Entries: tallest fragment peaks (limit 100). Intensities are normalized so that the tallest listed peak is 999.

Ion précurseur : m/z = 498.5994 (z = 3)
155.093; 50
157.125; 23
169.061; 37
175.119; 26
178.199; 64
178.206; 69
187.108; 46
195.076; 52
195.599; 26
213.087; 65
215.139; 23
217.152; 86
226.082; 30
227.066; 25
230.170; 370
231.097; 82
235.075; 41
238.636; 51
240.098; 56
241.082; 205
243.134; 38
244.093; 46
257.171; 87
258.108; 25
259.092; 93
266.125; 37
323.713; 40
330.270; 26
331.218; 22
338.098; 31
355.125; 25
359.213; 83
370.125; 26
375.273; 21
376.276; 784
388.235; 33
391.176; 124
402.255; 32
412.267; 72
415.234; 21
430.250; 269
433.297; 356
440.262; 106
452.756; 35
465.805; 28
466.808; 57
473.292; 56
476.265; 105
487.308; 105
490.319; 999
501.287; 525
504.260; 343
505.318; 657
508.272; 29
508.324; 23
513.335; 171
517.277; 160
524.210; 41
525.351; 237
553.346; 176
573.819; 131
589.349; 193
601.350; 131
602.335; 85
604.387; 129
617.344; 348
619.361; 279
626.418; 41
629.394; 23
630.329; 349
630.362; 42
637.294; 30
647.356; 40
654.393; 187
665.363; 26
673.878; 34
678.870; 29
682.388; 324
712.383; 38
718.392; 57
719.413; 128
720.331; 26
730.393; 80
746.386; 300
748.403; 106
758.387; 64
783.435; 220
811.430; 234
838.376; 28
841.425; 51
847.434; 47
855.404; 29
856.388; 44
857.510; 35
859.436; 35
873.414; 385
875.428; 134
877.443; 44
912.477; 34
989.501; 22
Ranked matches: {"RM[+15.9949]SLIEEEGGK[+229.1629]": "99%"}
Modified residues: oxidation on M2 and a TMT 6/10/11-plex tag on K11 | Error: +0.4 ppm | Share of listed intensity explained: 49% | Backbone bonds with an ion: 8 of 10 | Protein match: Glycogen phosphorylase, liver form (Pygl, Q9ET01) | Taxon: Mus musculus | Observed mass: 1492.776 Da | Order not fixed by the main ion series: R1-S3
Ion assignments: y2 2+ at 217.152 | EGG-H2O internal at 226.082 | intact tag at 230.170 | EGG internal at 244.093 | y1 at 376.276 | b3 at 391.176 | y2 at 433.297 | b4-CH4SO at 440.262 | y3-NH3 at 473.292 | a4 at 476.265 | y3 at 490.319 | b4 at 504.260 | b5-CH4SO at 553.346 | a5 at 589.349 | y4-H2O at 601.350 | y4-NH3 at 602.335 | b5 at 617.344 | y4 at 619.361 | b6-CH4SO at 682.388 | a6 at 718.392 | y5-H2O at 730.393 | b6 at 746.386 | y5 at 748.403 | b7-CH4SO at 811.430 | a7 at 847.434 | y6-H2O at 859.436 | b7 at 875.428 | y6 at 877.443

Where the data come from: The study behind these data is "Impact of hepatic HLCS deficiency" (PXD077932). The sample material stems from Mus musculus. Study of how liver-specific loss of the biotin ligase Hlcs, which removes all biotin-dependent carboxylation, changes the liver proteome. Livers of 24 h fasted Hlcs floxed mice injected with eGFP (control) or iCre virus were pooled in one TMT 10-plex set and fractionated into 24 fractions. Conditions of this sample: run type: fraction series; material: liver; genotype: Hlcs floxed; time: 24 h fasted; tmt mix: eGFP-injected control and iCre-injected Hlcs liver knockout; fraction: 2. Enzymatic digestion was performed using trypsin. Fragmentation by HCD; spectra measured on Orbitrap Fusion Lumos.